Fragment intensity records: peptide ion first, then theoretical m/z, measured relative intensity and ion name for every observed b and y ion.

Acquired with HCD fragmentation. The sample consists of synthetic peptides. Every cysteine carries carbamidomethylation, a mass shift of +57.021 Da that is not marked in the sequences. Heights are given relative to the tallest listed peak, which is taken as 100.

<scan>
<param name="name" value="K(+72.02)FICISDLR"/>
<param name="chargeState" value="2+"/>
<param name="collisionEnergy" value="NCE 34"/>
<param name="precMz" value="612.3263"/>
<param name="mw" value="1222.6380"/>
<mz>175.12 288.20 348.19 403.23 461.28 490.26 603.35</mz>
<intensity>48.54 100.00 43.75 3.91 21.55 20.67 16.80</intensity>
<label>"y1" "y2" "b2" "y3" "b3" "y4" "y5"</label>
</scan>

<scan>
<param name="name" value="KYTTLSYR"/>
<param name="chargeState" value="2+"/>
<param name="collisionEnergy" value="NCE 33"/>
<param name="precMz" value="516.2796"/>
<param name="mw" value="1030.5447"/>
<mz>175.12 292.17 320.18 338.18 393.21 425.21 494.26 538.30 607.34 639.35 694.38 740.39 857.44 903.46</mz>
<intensity>9.10 9.74 0.22 2.40 1.91 7.93 0.83 10.07 0.44 24.04 0.45 100.00 0.35 87.79</intensity>
<label>"y1" "b2" "y5++" "y2" "b3" "y3" "b4" "y4" "b5" "y5" "b6" "y6" "b7" "y7"</label>
</scan>

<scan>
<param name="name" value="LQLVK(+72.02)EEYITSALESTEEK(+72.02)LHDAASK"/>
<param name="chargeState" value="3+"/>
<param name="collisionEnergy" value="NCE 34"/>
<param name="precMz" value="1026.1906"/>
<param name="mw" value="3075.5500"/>
<mz>147.11 234.14 242.15 355.23 491.25 628.30 694.34 741.39 944.96 1168.59 1199.59 1361.67 1386.69 1387.67 1465.73 1629.80</mz>
<intensity>30.13 11.81 89.50 44.99 12.90 19.51 21.64 19.92 16.42 72.40 26.79 16.94 39.95 28.68 100.00 16.56</intensity>
<label>"y1" "y2" "b2" "b3" "y5" "y6" "y12++" "y7" "y17++" "b19++" "y10" "y23++" "b23++" "y12" "b25++" "y14"</label>
</scan>

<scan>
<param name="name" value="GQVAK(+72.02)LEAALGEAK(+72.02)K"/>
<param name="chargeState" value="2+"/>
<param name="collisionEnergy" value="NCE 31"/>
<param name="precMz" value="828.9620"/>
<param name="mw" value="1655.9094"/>
<mz>147.11 186.09 285.16 347.23 356.19 399.72 418.27 547.31 556.31 604.33 620.33 651.37 669.39 686.89 717.41 736.42 788.45 798.44 800.45 859.49 869.47 940.51 988.53 1053.59 1101.61 1110.62 1239.66 1301.73 1372.77 1471.84</mz>
<intensity>13.09 100.00 44.63 18.91 22.36 0.73 15.26 6.30 13.38 33.20 2.81 1.81 7.46 0.44 24.71 0.15 19.90 2.56 0.68 29.44 2.46 2.70 39.48 0.95 42.90 1.26 0.56 16.20 14.93 5.58</intensity>
<label>"y1" "b2" "b3" "y2" "b4" "b7++" "y3" "y4" "b5" "y5" "b12++" "y11++" "b6" "y12++" "y6" "y13++" "y7" "b7" "y14++" "y8" "b8" "b9" "y9" "b10" "y10" "b11" "b12" "y11" "y12" "y13"</label>
</scan>

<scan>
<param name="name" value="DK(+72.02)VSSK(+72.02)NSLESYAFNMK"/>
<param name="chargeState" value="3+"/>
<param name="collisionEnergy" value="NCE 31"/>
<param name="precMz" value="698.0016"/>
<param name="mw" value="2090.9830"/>
<mz>147.11 208.11 278.15 316.15 392.20 415.22 495.74 502.25 539.26 552.28 595.28 610.30 616.80 660.32 752.36 773.37 789.40 860.40 903.44 989.44 990.47 1102.52 1103.56 1189.56</mz>
<intensity>79.98 3.06 23.33 100.00 17.83 62.55 39.18 10.94 46.26 6.51 1.57 43.95 1.95 2.38 15.93 22.06 54.79 45.24 2.57 58.01 22.12 10.42 2.37 4.51</intensity>
<label>"y1" "b3++" "y2" "b2" "y3" "b3" "b8++" "b4" "y4" "b9++" "y10++" "y5" "b10++" "b11++" "y12++" "y6" "b6" "y7" "b7" "y8" "b8" "y9" "b9" "y10"</label>
</scan>

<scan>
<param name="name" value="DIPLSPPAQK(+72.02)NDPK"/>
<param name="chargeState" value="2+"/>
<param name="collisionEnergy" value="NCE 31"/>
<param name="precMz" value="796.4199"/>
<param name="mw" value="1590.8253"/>
<mz>147.11 229.12 244.17 326.17 439.26 473.24 526.29 533.78 577.30 623.34 673.35 738.91 801.41 872.45 969.50 1066.55 1153.58 1266.67 1363.72</mz>
<intensity>20.25 18.90 100.00 29.00 2.29 11.69 5.11 9.88 15.59 0.95 8.52 2.96 2.17 4.11 21.94 64.11 21.20 1.43 5.38</intensity>
<label>"y1" "b2" "y2" "b3" "b4" "y4" "b5" "y9++" "y10++" "b6" "y5" "y13++" "y6" "y7" "y8" "y9" "y10" "y11" "y12"</label>
</scan>

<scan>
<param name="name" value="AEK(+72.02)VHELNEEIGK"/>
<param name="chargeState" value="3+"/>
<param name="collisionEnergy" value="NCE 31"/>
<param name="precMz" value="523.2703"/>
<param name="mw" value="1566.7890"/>
<mz>147.11 201.09 204.13 288.16 317.22 319.17 345.18 383.69 401.20 446.26 497.25 500.27 534.77 575.30 584.30 626.30 637.33 684.36 689.35 748.88 766.37 879.46 931.47 1068.53 1122.54 1167.60 1251.59</mz>
<intensity>77.54 64.84 83.35 14.37 54.54 10.51 2.58 14.54 38.57 22.23 6.05 5.87 72.85 4.34 37.11 15.09 5.67 100.00 38.62 48.02 5.85 2.92 13.72 12.24 1.21 2.96 0.72</intensity>
<label>"y1" "b2" "y2" "y5++" "y3" "b5++" "y6++" "b6++" "b3" "y4" "b8++" "b4" "y9++" "y5" "y10++" "b10++" "b5" "y11++" "y6" "y12++" "b6" "b7" "y8" "y9" "b9" "y10" "b10"</label>
</scan>

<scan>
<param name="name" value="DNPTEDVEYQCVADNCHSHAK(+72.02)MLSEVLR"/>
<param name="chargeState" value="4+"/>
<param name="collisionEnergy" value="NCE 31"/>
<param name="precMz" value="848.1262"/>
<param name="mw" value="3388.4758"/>
<mz>175.12 230.08 288.20 302.18 327.13 387.27 419.23 428.18 516.31 559.82 603.35 628.34 647.31 671.86 672.25 716.43 740.39 776.36 847.47 848.34 877.43 900.36 1019.99 1047.59 1054.14 1063.42 1092.16 1118.62 1136.44 1255.68 1342.71 1417.14 1479.77</mz>
<intensity>33.59 62.45 16.06 4.73 4.32 11.66 3.36 7.89 0.61 8.14 32.81 7.81 5.13 11.43 2.70 19.21 11.40 4.52 10.66 2.56 100.00 1.12 0.56 5.04 6.82 1.74 19.49 11.55 2.35 7.69 11.15 3.49 2.26</intensity>
<label>"y1" "b2" "y2" "y5++" "b3" "y3" "y10+++" "b4" "y4" "y9++" "y5" "y10++" "y16+++" "y11++" "b6" "y6" "y12++" "y19+++" "y7" "b21+++" "y14++" "b8" "y17++" "y8" "y26+++" "b9" "y27+++" "y9" "b19++" "y10" "y11" "y23++" "y12"</label>
</scan>

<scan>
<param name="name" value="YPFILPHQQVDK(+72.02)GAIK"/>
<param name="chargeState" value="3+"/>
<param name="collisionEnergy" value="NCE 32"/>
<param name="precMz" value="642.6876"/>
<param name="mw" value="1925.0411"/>
<mz>147.11 260.20 261.12 331.23 388.26 401.74 408.19 498.77 521.28 529.80 562.80 588.37 598.33 612.33 646.85 703.39 703.40 759.94 769.90 802.47 833.47 868.47 882.00 930.53 996.53 1058.58 1292.70 1405.78</mz>
<intensity>100.00 15.58 22.07 7.46 7.04 2.19 14.72 2.36 7.01 0.67 5.59 17.69 41.41 6.53 62.55 34.74 34.74 39.16 1.69 12.92 23.10 10.47 4.84 23.30 1.14 10.82 23.35 3.03</intensity>
<label>"y1" "y2" "b2" "y3" "y4" "y7++" "b3" "b8++" "b4" "y9++" "b9++" "y5" "y10++" "b10++" "y11++" "y12++" "y6" "y13++" "b12++" "y7" "y14++" "b7" "y15++" "y8" "b8" "y9" "y11" "y12"</label>
</scan>

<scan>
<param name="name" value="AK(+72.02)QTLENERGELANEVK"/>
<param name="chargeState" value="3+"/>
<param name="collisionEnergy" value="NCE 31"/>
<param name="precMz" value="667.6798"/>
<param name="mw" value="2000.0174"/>
<mz>147.11 246.18 272.16 337.20 375.22 400.22 430.23 489.27 501.27 508.28 560.30 571.79 572.80 614.35 629.82 673.39 694.34 721.37 750.89 801.41 813.91 857.44 859.45 865.44 927.96 965.50 1015.55 1142.58 1144.60 1258.64 1328.64 1387.68 1441.73 1500.77</mz>
<intensity>32.42 31.01 100.00 0.47 4.81 10.64 2.02 9.83 5.69 2.00 6.51 0.85 2.16 2.40 11.00 5.51 20.31 2.60 23.05 66.94 0.83 43.97 5.84 98.44 0.67 3.24 1.55 0.33 1.33 3.00 0.98 0.44 0.84 0.50</intensity>
<label>"y1" "y2" "b2" "y6++" "y3" "b3" "y8++" "y4" "b4" "y9++" "y5" "b9++" "y10++" "b5" "y11++" "y6" "y12++" "b12++" "y13++" "y14++" "b14++" "b7" "y8" "y15++" "b16++" "y16++" "y9" "b9" "y10" "y11" "b11" "y12" "b12" "y13"</label>
</scan>

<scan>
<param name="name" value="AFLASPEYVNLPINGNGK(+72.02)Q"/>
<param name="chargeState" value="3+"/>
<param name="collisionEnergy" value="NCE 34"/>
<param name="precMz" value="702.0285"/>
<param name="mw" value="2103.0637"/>
<mz>147.08 219.11 332.20 347.19 403.23 404.21 490.27 518.26 575.28 689.32 716.36 879.42 899.46 978.49 979.50 1092.54 1205.62</mz>
<intensity>91.50 100.00 52.39 17.70 14.95 8.01 16.75 4.96 15.59 19.51 41.63 22.25 69.04 18.01 5.53 15.32 11.48</intensity>
<label>"y1" "b2" "b3" "y2" "b4" "y3" "b5" "y4" "y5" "y6" "b7" "b8" "y8" "b9" "b18++" "b10" "b11"</label>
</scan>

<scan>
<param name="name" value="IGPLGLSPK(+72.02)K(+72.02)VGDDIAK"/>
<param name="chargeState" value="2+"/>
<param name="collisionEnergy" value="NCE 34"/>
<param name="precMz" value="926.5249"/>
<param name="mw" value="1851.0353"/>
<mz>147.11 171.11 218.15 268.17 331.23 381.25 438.27 446.26 468.28 551.36 561.29 607.83 618.31 638.39 651.35 717.38 736.40 841.47 869.98 917.49 935.56 1117.61 1135.67 1214.66 1234.74 1301.69 1414.78 1471.80 1521.82 1584.88 1738.96</mz>
<intensity>14.86 4.04 14.75 42.43 5.76 9.79 21.66 11.11 7.23 8.06 3.85 11.54 34.01 4.80 2.96 28.39 2.45 9.45 3.43 21.19 0.98 7.97 2.86 100.00 1.49 70.56 15.12 39.58 1.18 4.79 1.11</intensity>
<label>"y1" "b2" "y2" "b3" "y3" "b4" "b5" "y4" "b9++" "b6" "y5" "y10++" "y6" "b7" "y11++" "y7" "y13++" "y15++" "y16++" "y8" "b9" "y9" "b10" "y10" "b11" "y11" "y12" "y13" "b14" "y14" "y16"</label>
</scan>